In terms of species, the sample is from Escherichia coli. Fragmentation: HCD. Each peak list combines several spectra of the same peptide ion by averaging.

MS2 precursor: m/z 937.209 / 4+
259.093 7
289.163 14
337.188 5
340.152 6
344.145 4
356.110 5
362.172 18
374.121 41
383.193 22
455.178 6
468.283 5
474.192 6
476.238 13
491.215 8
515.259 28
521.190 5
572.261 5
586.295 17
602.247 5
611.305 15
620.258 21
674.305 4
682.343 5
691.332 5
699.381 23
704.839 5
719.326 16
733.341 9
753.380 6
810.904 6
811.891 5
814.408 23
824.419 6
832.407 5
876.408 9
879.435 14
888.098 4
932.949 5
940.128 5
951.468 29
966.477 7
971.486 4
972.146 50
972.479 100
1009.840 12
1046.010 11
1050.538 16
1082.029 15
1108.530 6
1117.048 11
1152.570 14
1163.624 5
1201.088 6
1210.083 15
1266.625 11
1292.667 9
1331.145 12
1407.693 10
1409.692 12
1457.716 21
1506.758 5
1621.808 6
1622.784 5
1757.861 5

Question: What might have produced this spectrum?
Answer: FVDEEVLPGVELDAAAFWHNVDEIVHDLAPENR
Conf.: 99%
Other candidates: nothing close

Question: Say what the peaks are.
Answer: 259.093 internal EE, 289.163 y2, 344.145 internal VDE, 356.110 internal DEE-H2O, 362.172 b3, 374.121 internal DEE, 383.193 internal PGVE, 476.238 y8(2+), 491.215 b4, 515.259 y4, 586.295 y5, 602.247 b5-H2O, 611.305 internal PGVELD, 620.258 b5, 691.332 a6, 699.381 y6, 719.326 b6, 810.904 y14(2+), 814.408 y7, 832.407 b7, 879.435 y15(2+), 932.949 prec-NH3(4+), 951.468 y8, 972.146 y26(3+), 972.479 y16(2+), 1009.840 y27(3+), 1046.010 y17(2+), 1050.538 y9, 1108.530 y19-NH3(2+), 1117.048 y19(2+), 1152.570 y20(2+), 1163.624 y10, 1210.083 y21(2+), 1266.625 y22(2+), 1292.667 y11, 1331.145 y23(2+), 1407.693 y12, 1457.716 y26(2+), 1506.758 y13, 1757.861 y15

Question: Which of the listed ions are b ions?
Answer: b3, b4, b5, b6 and b7.

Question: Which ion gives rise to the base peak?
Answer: m/z 972.479 is assigned as y16(2+), that is, the last 16 residues (WHNVDEIVHDLAPENR), charge 2+.